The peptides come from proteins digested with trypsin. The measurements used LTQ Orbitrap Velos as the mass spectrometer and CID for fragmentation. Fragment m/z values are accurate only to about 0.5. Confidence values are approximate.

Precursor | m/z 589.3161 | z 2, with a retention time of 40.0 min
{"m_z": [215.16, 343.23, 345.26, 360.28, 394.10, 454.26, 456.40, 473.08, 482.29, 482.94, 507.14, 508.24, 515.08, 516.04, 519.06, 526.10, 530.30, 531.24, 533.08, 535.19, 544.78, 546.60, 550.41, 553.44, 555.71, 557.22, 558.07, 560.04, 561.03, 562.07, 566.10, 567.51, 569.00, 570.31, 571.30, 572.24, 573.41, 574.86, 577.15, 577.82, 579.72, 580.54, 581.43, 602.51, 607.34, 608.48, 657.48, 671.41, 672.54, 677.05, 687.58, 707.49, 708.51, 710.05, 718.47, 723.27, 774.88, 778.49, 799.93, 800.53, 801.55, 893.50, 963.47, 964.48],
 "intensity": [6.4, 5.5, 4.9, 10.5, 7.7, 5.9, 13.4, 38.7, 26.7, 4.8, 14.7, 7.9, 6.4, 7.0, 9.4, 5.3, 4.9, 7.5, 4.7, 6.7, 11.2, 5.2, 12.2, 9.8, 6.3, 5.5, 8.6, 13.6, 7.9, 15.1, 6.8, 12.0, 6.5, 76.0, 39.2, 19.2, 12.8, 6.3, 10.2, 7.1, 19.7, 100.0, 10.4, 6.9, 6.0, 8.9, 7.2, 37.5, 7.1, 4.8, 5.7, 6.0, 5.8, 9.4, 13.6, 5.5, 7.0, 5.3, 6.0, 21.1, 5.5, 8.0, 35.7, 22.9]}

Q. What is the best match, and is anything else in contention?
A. LTYETPQGLR
How sure: very high

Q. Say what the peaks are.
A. 215.16 b2, 345.26 y3, 360.28 b3-H2O, 473.08 y4, 482.29 y8(2+), 507.14 b4, 570.31 y5, 580.54 precursor-H2O(2+), 608.48 b5, 671.41 y6, 672.54 y6 M+1, 800.53 y7, 801.55 y7 M+1, 963.47 y8, 964.48 y8 M+1

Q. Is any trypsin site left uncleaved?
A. None were missed.

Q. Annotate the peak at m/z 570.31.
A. m/z 570.31: y5, the last 5 residues (PQGLR), charge 1+.

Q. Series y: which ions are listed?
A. y3, y4, y5, y6, y7 and y8.

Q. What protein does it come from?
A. Holliday junction recognition protein (HJURP, Q8NCD3), residues 55 to 64.